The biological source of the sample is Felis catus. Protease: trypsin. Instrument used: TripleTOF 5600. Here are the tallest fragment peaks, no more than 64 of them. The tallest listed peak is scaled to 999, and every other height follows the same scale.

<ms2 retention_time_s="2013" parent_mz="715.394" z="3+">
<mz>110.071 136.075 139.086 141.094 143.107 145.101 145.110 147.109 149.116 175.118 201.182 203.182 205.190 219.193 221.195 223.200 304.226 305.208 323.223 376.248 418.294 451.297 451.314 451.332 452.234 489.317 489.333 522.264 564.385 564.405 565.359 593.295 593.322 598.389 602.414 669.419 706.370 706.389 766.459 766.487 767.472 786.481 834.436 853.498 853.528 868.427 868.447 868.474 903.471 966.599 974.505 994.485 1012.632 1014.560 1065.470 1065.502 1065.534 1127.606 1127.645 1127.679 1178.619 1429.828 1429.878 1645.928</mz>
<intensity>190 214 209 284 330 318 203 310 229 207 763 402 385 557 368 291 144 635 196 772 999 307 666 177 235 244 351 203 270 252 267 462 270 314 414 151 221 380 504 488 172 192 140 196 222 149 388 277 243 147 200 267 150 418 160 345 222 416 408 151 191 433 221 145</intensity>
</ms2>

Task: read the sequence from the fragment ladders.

Converting the precursor at m/z 715.394 (3+) to neutral mass gives 2143.160 Da.

The y series goes from the C-terminus, and its starting value is water plus a proton (19.018):
y1 451.314: +432.296 = K(+304.21)
y2 598.389: +147.075 = F
y3 669.419: +71.030 = A
y4 766.487: +97.068 = P
y6 966.599: +200.112 = possibly L/I + S, or T + V (order not shown)
End of the y ladder to MH+: 1177.57 = unidentified residues

Beginning at a proton (1.007), read the b ions from the N-terminus:
b2 522.264: +521.257 = possibly C(+57.02) + G, after taking off the terminal +304.21 (order not shown)
b3 593.295: +71.031 = A
b4 706.389: +113.094 = L/I
b5 834.436: +128.047 = Q
b6 994.485: +160.049 = C(+57.02)
b7 1065.502: +71.017 = A

Between the cleavages of b 1065.502 and y 966.599, by the precursor mass: 113.07 = L/I

These singly charged ions give only part of the sequence: [521.257 Da]ALQC(+57.02)AL[200.112 Da]PAFK(+304.21). Any L could be I.

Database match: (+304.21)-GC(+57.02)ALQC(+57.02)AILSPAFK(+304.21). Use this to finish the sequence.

(+304.21)-GC(+57.02) accounts for the 521.257 gap (calc. 521.257).
LS accounts for the 200.112 gap (calc. 200.116).
The peptide's calculated mass is 2143.174 Da.

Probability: 0.99
Peak annotations: [(451.314, "y1"), (522.264, "b2"), (593.295, "b3"), (598.389, "y2"), (669.419, "y3"), (706.389, "b4"), (766.487, "y4"), (834.436, "b5"), (853.498, "y5"), (966.599, "y6"), (994.485, "b6"), (1065.502, "b7"), (1178.619, "b8")]